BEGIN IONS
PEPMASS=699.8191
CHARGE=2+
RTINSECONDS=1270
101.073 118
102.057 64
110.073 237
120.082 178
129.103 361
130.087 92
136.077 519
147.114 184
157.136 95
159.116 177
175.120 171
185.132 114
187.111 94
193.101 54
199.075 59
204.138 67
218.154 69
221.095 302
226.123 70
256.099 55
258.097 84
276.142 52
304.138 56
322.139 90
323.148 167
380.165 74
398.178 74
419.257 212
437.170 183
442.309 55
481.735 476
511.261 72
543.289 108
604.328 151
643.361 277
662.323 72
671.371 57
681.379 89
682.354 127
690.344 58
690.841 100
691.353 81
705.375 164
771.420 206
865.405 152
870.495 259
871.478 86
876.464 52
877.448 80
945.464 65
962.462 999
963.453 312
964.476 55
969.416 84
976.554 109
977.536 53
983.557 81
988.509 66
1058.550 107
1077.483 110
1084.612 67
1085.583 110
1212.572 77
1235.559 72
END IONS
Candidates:
* YGTDPC(+57.02)TGQPFR (prob. 0.99)
Precursor error: +14.5 ppm | Bond coverage: 8 of 11 | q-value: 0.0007 | Precursor neutral mass: 1397.624 Da | Specificity: one end was not made by the enzyme
Assignments: imm(Q) at 101.073 | imm(F) at 120.082 | imm(Y) at 136.077 | y1 at 175.120 | a2 at 193.101 | b2 at 221.095 | b3-H2O at 304.138 | b3 at 322.139 | b4 at 437.170 | y8 2+ at 481.735 | y5 at 604.328 | y6 at 705.375 | y7 at 865.405 | y8 at 962.462 | y9 at 1077.483 | y11 at 1235.559

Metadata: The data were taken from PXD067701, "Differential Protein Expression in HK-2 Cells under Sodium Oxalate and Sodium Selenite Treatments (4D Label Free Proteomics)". Taxon: Homo sapiens. Conditions of this sample: strain: HK-2; material: cells. The enzyme used for digestion was trypsin. Data were collected with HCD fragmentation on Q Exactive.